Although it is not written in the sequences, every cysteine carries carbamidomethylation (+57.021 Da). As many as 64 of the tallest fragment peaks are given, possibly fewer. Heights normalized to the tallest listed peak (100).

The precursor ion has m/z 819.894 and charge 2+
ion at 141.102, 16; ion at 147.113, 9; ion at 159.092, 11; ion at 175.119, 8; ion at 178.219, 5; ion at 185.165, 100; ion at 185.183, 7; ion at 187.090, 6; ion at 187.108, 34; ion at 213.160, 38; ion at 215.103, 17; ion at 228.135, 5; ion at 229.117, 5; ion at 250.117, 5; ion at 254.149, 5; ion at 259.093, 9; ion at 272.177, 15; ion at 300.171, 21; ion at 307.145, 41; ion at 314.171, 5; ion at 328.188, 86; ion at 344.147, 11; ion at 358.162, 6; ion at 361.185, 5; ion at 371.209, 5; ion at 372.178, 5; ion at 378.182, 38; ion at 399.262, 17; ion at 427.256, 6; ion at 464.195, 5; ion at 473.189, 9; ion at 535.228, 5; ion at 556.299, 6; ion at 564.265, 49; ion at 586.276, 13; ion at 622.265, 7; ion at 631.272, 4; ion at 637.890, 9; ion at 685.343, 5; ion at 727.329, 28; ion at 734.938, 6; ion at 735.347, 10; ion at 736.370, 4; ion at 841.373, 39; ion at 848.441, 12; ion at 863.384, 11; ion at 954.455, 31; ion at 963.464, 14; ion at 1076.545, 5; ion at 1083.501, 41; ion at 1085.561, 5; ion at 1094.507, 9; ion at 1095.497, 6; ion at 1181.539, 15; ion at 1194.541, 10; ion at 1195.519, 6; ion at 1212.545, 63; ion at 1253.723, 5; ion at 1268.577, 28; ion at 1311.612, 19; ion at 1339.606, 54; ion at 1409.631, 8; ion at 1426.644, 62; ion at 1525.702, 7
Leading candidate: LVDVEELNYWACK (prob. 0.99)
Chemical formula: C74H111N17O23S
Backbone bonds with an ion: 12 of 12
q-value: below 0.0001
Organism: Homo sapiens
Explained peaks:
147.113,y1
159.092,immonium W
185.165,a2
187.108,internal VD-CO
213.160,b2
215.103,internal VD
228.135,internal LN
259.093,internal EE
307.145,y2
314.171,internal VDV
328.188,b3
344.147,internal DVE
358.162,internal VEE
372.178,internal EEL
378.182,y3
399.262,a4
427.256,b4
464.195,internal NYW
473.189,internal DVEE
556.299,b5
564.265,y4
685.343,b6
727.329,y5
841.373,y6
954.455,y7
1083.501,y8
1194.541,y9-H2O
1195.519,y9-NH3
1212.545,y9
1311.612,y10
1409.631,y11-NH3
1426.644,y11
1525.702,y12
Looks chimeric with: IWASSMDLLCTADR/2 at m/z 819.88, with y1 175.119, b2 300.171, y3 361.185, b3 371.209, y5 622.265, y6 735.347, y8 963.464, y9 1094.507, y10 1181.539, y12 1339.606

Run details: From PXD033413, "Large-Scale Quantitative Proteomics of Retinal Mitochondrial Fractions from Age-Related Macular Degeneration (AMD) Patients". The sample under study is from Homo sapiens. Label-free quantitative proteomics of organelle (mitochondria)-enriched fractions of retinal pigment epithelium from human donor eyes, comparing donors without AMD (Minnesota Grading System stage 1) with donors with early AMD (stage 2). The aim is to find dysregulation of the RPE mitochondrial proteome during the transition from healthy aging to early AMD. Sample details: material: retinal pigment epithelium, organelle-enriched fraction; clinical group: early AMD (Minnesota Grading System stage 2). Proteolysis was carried out with trypsin. Run on Orbitrap Fusion Lumos.